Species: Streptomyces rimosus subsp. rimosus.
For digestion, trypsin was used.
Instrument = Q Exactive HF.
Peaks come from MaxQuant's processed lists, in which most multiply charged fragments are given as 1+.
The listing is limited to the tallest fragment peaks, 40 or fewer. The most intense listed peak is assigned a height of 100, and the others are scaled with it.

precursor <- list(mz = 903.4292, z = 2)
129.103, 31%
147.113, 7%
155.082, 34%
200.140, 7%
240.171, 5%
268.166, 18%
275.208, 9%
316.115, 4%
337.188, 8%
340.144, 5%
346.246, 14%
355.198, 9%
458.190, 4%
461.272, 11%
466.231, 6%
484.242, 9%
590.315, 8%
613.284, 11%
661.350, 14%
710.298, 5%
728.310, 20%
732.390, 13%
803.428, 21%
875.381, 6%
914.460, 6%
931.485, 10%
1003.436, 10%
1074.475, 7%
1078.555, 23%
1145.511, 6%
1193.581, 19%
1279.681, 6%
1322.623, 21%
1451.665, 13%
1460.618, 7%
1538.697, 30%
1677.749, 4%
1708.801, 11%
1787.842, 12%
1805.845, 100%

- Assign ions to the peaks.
  y1 147.113; y2 275.208; y3 346.246; y4 461.272; y5 590.315; y6 661.350; y7 732.390; y8 803.428; y9 931.485; y10 1078.555; y11 1193.581; y12 1322.623; y13 1451.665; y14 1538.697; y16 1708.801; b2 155.082; b3 268.166; b4 355.198; b5 484.242; b6 613.284; b7 728.310; b8 875.381; b9 1003.436; b10 1074.475; b11 1145.511; b14 1460.618; y1-H2O 129.103; y9-NH3 914.460; b4-H2O 337.188; b5-H2O 466.231; b7-H2O 710.298; a3 240.171; int(AK) 200.140; int(AED) 316.115

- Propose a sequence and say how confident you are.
  1) PGLSEEDFQAAAEDAKK	0.99

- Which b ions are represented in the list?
  b2, b3, b4, b5, b6, b7, b8, b9, b10, b11 and b14.

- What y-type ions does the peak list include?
  y1, y2, y3, y4, y5, y6, y7, y8, y9, y10, y11, y12, y13, y14 and y16.

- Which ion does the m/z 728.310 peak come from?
  m/z 728.310 is b7: the first 7 residues (PGLSEED), charge 1+.

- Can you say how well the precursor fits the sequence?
  Theoretical m/z = 903.4312, thus error = -2.3 ppm.